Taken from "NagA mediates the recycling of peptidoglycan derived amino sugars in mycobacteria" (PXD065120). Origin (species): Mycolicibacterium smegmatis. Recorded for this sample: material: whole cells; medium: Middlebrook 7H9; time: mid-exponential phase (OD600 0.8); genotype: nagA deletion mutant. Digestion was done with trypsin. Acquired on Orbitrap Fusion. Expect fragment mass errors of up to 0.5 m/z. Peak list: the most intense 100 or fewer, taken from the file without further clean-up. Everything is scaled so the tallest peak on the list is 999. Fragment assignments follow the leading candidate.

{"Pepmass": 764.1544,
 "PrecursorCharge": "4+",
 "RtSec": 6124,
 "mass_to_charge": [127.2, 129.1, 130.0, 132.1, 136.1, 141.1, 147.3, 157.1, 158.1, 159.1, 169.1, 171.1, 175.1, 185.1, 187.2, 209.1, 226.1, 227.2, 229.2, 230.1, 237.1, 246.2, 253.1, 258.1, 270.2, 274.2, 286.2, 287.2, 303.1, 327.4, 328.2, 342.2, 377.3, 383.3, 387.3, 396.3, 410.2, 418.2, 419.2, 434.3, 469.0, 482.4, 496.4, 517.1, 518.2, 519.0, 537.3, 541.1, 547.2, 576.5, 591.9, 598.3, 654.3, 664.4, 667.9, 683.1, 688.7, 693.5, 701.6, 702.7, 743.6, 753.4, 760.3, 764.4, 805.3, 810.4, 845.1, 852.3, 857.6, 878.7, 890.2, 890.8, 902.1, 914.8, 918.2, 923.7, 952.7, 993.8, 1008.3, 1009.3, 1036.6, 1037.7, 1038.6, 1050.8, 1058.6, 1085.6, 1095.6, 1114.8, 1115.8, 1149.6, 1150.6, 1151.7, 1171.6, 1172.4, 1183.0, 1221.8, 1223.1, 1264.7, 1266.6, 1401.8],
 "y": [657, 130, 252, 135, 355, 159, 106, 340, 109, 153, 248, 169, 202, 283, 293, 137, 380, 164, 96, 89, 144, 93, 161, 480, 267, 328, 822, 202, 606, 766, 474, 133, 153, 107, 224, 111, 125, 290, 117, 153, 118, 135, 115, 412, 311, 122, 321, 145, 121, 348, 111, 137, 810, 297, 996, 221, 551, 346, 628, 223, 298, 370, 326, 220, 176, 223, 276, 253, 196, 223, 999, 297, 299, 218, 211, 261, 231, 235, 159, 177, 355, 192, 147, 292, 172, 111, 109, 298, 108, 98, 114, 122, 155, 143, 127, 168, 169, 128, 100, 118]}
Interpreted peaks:
* 175.1 = y1 +R
* 246.2 = y2 +A
* 303.1 = y3 +G
* 418.2 = y4 +D
* 517.1 = y5 +V
* 654.3 = y6 +H
* 753.4 = y7 +V
* 377.3 = y7^2+
* 1036.6 = y10 +GLL
* 1149.6 = y11 +L
* 1264.7 = y12 +D
* 1401.8 = y13 +H
* 701.6 = y13^2+
* 805.3 = y15^2+ +HA
* 537.3 = y15^3+
* 1050.8 = y19^2+
* 1114.8 = y20^2+ +K
* 1171.6 = y21^2+ +I
* 1221.8 = y22^2+ +T
* 890.2 = y24^3+ +PQ
* 286.2 = b2 +VW
* 387.3 = b3 +T
* 157.1 = y1-18
* 229.2 = y2-17
* 1085.6 = b19-18^2+
* 258.1 = a2
* 159.1 = imm(W)
* 1037.7 = y10 isotope
Rank 1: VWTPQTIKDFIDHAHDLGLLVHVDGAR - 0.99
Mods: none
Theoretical neutral mass: 3052.5883 Da
Precursor error: +0.1 ppm
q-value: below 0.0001
Observed mass: 3052.588 Da
Stretches of unproven order: V1-W2, P4-Q5, D9-D12, H13-A14, G18-L20